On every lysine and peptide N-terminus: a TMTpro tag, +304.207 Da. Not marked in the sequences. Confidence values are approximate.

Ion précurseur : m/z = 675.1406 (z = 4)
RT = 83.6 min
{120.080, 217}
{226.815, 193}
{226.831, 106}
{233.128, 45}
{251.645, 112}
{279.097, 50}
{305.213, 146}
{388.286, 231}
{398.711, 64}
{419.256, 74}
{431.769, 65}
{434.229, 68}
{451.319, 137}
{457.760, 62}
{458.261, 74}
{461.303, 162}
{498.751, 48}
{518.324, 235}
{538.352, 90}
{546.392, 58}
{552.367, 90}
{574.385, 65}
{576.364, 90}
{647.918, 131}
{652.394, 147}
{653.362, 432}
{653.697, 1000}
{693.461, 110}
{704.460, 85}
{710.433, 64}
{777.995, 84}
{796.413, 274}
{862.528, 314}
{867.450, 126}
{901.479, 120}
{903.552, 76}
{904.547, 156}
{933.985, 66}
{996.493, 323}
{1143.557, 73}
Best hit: NVYDAEFFIKPLNSK 0.99
Monoisotopic mass: 2696.5359 Da
Backbone bonds with an ion: 12 of 14
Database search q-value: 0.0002
Protein: DUF177 domain-containing protein (Bd2016, Q6MLJ3)
Location: 67-81
Organism: Bdellovibrio bacteriovorus
Fragment matches:
120.080: F immonium
305.213: whole tag
419.256: b(1)
431.769: y(5)++
451.319: y(1)
518.324: b(2)
538.352: y(2)
647.918: y(6)++
652.394: y(3)
693.461: internal FIK
704.460: y(7)++
777.995: y(8)++
796.413: b(4)
862.528: y(5)
867.450: b(5)
996.493: b(6)
1143.557: b(7)

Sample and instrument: This one is from Bdellovibrio bacteriovorus HD100. Sample details: strain: HD100 and K-12 MG1655; material: cell pellet; genotype: wild type; medium: Ca/HEPES buffer. Proteins were cut into peptides with trypsin. Acquisition instrument: Orbitrap Fusion Lumos.